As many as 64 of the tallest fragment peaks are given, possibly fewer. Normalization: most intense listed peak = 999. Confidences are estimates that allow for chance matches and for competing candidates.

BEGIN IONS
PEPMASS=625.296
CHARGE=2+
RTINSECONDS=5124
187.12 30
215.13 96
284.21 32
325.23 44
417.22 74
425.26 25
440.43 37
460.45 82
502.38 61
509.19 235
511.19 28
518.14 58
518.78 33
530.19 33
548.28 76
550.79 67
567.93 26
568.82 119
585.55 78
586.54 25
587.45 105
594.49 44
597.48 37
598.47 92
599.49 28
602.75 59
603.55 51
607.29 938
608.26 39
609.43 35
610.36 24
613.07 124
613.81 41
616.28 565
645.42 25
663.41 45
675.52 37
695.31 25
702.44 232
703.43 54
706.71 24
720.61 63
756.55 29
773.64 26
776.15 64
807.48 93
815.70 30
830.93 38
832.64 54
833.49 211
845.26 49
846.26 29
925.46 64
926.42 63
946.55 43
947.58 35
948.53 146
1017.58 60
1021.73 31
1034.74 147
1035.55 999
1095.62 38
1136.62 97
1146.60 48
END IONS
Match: LTSDMDFDGLK(+8)
How sure: very high, 99%
Molecular formula: C47[13C]6H84N10[15N]2O20S | Calculated monoisotopic mass: 1248.5788 Da | Matched intensity: 48% | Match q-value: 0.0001 | Protein: Dihydroorotate dehydrogenase (quinone) (pyrD, A0A0H3KAP8) | Species: Staphylococcus aureus | Precursor neutral mass: 1248.577 Da | Order not fixed by the main ion series: G9-L10
Annotated peaks:
325.23: y3 +GLK(+8)
440.43: y4 +D
587.45: y5 +F
702.44: y6 +D
833.49: y7 +M
948.53: y8 +D
1035.55: y9 +S
1136.62: y10 +T
568.82: y10++
215.13: b2 +LT
548.28: b5 +SDM
663.41: b6 +D
925.46: b8 +FD
1095.62: b10 +GL
1017.58: y9-H2O
284.21: b3-H2O
645.42: b6-H2O
616.28: parent-H2O++
703.43: y6 13C

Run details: Species of origin: Staphylococcus aureus subsp. aureus str. Newman. The digest was prepared with trypsin. MS/MS fragmentation: CID. Fragment masses are of low resolution, good to about 0.5 m/z.